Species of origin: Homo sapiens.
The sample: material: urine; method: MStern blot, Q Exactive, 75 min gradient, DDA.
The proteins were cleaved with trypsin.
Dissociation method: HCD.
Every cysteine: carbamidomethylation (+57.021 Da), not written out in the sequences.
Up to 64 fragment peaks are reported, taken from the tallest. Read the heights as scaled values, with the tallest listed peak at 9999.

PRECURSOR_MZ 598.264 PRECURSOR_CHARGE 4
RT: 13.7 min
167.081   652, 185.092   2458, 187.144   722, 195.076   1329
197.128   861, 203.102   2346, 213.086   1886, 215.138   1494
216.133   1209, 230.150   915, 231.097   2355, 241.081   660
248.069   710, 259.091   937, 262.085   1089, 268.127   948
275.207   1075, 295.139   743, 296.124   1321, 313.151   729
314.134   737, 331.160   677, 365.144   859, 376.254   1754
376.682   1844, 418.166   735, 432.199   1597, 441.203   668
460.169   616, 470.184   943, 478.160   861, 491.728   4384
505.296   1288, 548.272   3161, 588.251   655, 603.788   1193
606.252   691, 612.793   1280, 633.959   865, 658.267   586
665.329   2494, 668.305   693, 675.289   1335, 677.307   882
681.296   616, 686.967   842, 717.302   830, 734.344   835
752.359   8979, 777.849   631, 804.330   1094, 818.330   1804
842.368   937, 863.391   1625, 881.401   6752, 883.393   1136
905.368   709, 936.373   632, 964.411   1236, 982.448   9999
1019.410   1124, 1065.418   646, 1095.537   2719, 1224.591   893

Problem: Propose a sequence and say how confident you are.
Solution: ETTCSKESNEELTESCETKK (confident)

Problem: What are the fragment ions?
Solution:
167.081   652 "?", 185.092   2458 "?", 187.144   722 "LT-28 internal", 195.076   1329 "?"
197.128   861 "LT-18 internal", 203.102   2346 "a_2", 213.086   1886 "b_2-18", 215.138   1494 "LT internal"
216.133   1209 "SK internal", 230.150   915 "TK internal", 231.097   2355 "b_2", 241.081   660 "EE-18 internal"
248.069   710 "CS internal", 259.091   937 "EE internal", 262.085   1089 "TC internal", 268.127   948 "?"
275.207   1075 "y_2", 295.139   743 "?", 296.124   1321 "?", 313.151   729 "?"
314.134   737 "b_3-18", 331.160   677 "?", 365.144   859 "?", 376.254   1754 "y_3"
376.682   1844 "y_6^2+", 418.166   735 "?", 432.199   1597 "y_7-18^2+", 441.203   668 "y_7^2+"
460.169   616 "ESNE internal", 470.184   943 "?", 478.160   861 "TESC internal", 491.728   4384 "y_8^2+"
505.296   1288 "y_4", 548.272   3161 "y_9^2+", 588.251   655 "?", 603.788   1193 "y_10-18^2+"
606.252   691 "?", 612.793   1280 "y_10^2+", 633.959   865 "?", 658.267   586 "?"
665.329   2494 "y_5", 668.305   693 "y_11-18^2+", 675.289   1335 "?", 677.307   882 "y_11^2+"
681.296   616 "?", 686.967   842 "y_17^3+", 717.302   830 "?", 734.344   835 "?"
752.359   8979 "y_6", 777.849   631 "y_13^2+", 804.330   1094 "?", 818.330   1804 "b_7-18"
842.368   937 "y_14^2+", 863.391   1625 "y_7-18", 881.401   6752 "y_7", 883.393   1136 "?"
905.368   709 "b_8-18", 936.373   632 "?", 964.411   1236 "?", 982.448   9999 "y_8"
1019.410   1124 "b_9-18", 1065.418   646 "?", 1095.537   2719 "y_9", 1224.591   893 "?"

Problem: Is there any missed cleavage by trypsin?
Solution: Yes, 2; the enzyme did not cut after K6 and K19.